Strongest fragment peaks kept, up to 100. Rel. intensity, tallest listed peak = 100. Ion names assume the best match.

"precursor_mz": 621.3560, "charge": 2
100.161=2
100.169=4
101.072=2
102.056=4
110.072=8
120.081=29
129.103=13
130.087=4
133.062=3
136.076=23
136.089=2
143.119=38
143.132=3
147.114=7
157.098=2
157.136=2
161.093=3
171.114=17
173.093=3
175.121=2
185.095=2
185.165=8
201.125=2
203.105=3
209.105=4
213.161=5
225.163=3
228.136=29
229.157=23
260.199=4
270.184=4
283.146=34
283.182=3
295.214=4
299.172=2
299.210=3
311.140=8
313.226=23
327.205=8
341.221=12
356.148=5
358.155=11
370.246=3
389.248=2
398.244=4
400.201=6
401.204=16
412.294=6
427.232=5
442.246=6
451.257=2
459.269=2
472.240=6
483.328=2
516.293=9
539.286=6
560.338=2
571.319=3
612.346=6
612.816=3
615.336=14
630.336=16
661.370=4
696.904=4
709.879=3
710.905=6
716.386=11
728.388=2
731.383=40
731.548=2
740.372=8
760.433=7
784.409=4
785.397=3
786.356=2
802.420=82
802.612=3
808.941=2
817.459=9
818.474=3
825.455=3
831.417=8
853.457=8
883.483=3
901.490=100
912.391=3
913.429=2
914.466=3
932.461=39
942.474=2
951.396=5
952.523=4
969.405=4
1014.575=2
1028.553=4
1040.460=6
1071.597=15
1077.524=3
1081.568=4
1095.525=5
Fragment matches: 175.121 y1 +R, 459.269 y4 +GNI, 516.293 y5 +G, 630.336 y6 +N, 731.383 y7 +T, 802.420 y8 +A, 901.490 y9 +V, 1014.575 y10 +I, 1071.597 y11 +G, 171.114 b2 +GI, 228.136 b3 +G, 341.221 b4 +I, 442.246 y4-NH3, 784.409 y8-H2O, 785.397 y8-NH3, 883.483 y9-H2O, 143.119 a2, 313.226 a4, 612.346 prec-H2O++, 173.093 internal-AT, 185.165 internal-IV-CO, 213.161 internal-IV, 270.184 internal-GIV
ID: GIGIVATNGGNIR
Confidence: very strong, 99%
Modified residues: none | Formula: C52H92N18O17 | Theoretical neutral mass: 1240.6888 Da | Explained intensity: 47% | Protein: Iron-containing alcohol dehydrogenase (GFC01_00315, A0A6N7IMC2) | Precursor neutral mass: 1240.697 Da | Residues whose order the peaks leave open: G1-I2, G10-I12

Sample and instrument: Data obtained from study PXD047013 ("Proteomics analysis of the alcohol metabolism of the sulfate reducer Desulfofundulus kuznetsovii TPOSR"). Sample organism: Desulfofundulus sp. TPOSR. The sample: strain: TPOSR (DSM 110707); genome: GCF_011393055.1; material: cells; treatment: methanol (20 mM) as electron donor; time: mid-exponential phase. The sample was digested using trypsin. Fragment spectra were generated by HCD and measured on Orbitrap Exploris 480.